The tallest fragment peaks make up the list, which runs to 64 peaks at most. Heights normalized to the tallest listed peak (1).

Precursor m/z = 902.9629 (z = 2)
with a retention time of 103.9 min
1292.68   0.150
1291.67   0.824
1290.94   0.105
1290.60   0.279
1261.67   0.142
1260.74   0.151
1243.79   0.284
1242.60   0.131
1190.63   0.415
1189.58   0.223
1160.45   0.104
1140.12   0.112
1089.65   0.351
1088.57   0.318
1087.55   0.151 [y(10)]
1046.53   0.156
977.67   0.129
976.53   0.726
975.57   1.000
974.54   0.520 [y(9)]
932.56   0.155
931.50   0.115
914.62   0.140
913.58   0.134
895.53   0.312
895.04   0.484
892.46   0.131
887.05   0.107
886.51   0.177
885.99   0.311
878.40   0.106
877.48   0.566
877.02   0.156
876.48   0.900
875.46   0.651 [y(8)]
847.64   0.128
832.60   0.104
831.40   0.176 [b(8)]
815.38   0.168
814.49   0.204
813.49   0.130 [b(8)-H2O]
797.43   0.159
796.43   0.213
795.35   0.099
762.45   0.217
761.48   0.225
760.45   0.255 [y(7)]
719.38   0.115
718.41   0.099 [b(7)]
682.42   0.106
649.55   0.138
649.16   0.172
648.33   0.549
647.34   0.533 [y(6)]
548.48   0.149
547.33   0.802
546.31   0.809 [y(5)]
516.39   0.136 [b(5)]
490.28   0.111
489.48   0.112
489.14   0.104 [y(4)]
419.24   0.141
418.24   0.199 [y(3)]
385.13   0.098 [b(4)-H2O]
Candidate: IDSSITTLVDLTGANER
P(correct): 0.99
PTMs: none; Chemical formula: C75H129N21O30; Precursor mass error: -5.6 ppm; Matched intensity: 22%; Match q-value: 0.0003; Species: Prymnesium parvum; Residues the ladder does not order: I1-I5, N15-R17

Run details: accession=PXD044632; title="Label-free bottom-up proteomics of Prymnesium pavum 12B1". Sample from Prymnesium parvum. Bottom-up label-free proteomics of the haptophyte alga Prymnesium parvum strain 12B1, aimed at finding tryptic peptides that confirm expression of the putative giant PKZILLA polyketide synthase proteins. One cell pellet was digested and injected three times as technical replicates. Digestion: trypsin. Note that the data were acquired on Orbitrap Fusion with CID fragmentation. The fragment scans are low resolution (about ±0.5 m/z).